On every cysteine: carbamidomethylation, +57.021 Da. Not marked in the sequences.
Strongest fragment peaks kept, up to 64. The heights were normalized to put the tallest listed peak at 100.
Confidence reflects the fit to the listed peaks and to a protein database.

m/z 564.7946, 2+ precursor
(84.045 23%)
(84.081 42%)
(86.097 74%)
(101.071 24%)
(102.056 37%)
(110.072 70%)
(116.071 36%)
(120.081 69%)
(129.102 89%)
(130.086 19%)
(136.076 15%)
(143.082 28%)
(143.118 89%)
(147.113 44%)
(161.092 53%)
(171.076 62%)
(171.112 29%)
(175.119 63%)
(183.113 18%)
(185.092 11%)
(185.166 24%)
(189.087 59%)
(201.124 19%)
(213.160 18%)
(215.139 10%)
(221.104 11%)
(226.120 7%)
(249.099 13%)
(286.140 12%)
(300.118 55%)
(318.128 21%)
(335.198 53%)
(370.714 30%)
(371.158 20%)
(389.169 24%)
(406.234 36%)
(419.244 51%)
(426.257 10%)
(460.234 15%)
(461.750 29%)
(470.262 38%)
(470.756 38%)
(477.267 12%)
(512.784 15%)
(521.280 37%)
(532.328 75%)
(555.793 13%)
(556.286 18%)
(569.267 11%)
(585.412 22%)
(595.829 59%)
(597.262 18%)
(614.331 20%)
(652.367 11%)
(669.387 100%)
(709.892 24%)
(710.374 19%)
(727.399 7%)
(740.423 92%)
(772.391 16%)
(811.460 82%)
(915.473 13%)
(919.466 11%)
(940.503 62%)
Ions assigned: y1 (175.12), y3 (419.24), y4 (532.33), y5 (669.39), y5++ (335.20), y6 (740.42), y6++ (370.71), y7 (811.46), y7++ (406.23), y8 (940.50), y8++ (470.76), y9++ (521.28), b2 (189.09), b3 (318.13), b4 (389.17), b6 (597.26), y5-NH3 (652.37), y8-H2O++ (461.75), b2-H2O (171.08), b3-H2O (300.12), b4-H2O (371.16), a2 (161.09), a6 (569.27), prec-H2O++ (555.79), prec-NH3++ (556.29), internal AA (143.08), immonium E-H2O (84.05), immonium L/I (86.10), immonium E (102.06), immonium H (110.07)
Best candidate: STEAAHIMLR - 99%
Elemental formula: C47H81N15O15S
Theoretical neutral mass: 1127.5757 Da
Mass error: -1.0 ppm
Intensity explained: 60%
Bond coverage: 8 of 9
Protein's organism: Homo sapiens
Neutral mass: 1127.575 Da

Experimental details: The material is from Homo sapiens. Sample details: run type: fraction series; strain: Hep3B; material: cells; health: hepatocellular carcinoma; method: Q Exactive, data-dependent LC-MS/MS; fraction: fraction 3. Fragmentation = HCD.